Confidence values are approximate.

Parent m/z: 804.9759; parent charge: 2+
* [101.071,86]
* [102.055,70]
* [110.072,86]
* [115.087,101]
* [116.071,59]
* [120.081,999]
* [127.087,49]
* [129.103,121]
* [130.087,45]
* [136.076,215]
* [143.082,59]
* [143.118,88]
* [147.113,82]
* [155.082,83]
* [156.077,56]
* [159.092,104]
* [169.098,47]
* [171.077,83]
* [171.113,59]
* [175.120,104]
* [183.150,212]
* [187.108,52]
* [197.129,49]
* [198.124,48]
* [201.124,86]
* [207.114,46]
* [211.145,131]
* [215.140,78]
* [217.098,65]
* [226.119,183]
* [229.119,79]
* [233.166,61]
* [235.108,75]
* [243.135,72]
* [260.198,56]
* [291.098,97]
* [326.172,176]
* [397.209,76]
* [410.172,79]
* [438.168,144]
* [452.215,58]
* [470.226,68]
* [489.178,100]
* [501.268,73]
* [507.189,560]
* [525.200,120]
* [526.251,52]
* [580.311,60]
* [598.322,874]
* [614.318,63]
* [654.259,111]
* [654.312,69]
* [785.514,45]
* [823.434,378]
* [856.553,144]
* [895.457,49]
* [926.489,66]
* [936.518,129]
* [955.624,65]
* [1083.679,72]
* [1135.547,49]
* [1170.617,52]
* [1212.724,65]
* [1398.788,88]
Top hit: PLDAEQVAALVELIK [probable]
Modified residues: none; Chemical formula: C73H125N17O23; Calculated mass: 1607.9134 Da; Error: +14.8 ppm; Share of listed intensity explained: 22%; Bond coverage: 10 of 14; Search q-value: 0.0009; Stretches of unproven order: P1-L2, L10-L13
What each peak is: imm Q (101.071); imm E (102.055); y1-H2O (129.103); y1-NH3 (130.087); y1 (147.113); a2 (183.150); b2 (211.145); y2 (260.198); b3 (326.172); b4 (397.209); b5 (526.251); b6 (654.312); y7 (785.514); y8 (856.553); b9 (895.457); y9 (955.624); y10 (1083.679); y11 (1212.724); y13 (1398.788)

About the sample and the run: Enzyme: trypsin. Spectra were acquired by HCD fragmentation; the instrument was Orbitrap Exploris 480.